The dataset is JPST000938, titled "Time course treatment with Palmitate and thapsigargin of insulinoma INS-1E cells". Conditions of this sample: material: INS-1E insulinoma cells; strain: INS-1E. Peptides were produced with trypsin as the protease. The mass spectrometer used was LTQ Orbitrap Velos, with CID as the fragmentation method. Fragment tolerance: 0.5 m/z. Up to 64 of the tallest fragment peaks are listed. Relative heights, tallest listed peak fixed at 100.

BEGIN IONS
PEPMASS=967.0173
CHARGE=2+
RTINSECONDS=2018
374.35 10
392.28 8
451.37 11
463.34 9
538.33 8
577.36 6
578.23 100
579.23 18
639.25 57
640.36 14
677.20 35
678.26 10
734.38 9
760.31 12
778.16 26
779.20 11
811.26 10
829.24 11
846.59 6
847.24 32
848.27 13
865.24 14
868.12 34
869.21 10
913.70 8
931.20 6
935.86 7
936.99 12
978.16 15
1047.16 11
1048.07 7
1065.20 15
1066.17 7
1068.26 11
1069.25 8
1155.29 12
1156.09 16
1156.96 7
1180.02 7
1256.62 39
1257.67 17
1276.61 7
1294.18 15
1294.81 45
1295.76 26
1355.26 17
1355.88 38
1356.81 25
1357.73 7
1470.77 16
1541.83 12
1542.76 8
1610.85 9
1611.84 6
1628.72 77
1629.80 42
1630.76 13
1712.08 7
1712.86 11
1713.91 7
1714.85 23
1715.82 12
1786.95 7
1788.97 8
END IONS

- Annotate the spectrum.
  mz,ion
451.37,y1 +K(+304.21)
538.33,y2 +S
639.25,y3 +T
811.26,y5 +GD
868.12,y6 +G
1068.26,y8 +LS
1155.29,y9 +S
1256.62,y10 +T
1355.88,y11 +V
1470.77,y12 +D
1541.83,y13 +A
392.28,b1 +(+304.21)-S
463.34,b2 +A
578.23,b3 +D
677.20,b4 +V
778.16,b5 +T
865.24,b6 +S
978.16,b7 +L
1065.20,b8 +S
760.31,b5-H2O
847.24,b6-H2O
1276.61,b11-H2O
579.23,b3 isotope
640.36,y3 isotope
678.26,b4 isotope
779.20,b5 isotope
848.27,b6-H2O isotope
869.21,y6 isotope
1066.17,b8 isotope
1069.25,y8 isotope
1257.67,y10 isotope
1356.81,y11 isotope
1542.76,y13 isotope

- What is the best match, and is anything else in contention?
  (+304.21)-SADVTSLSGGDTSK(+304.21)
Confidence: very high
Close rivals: none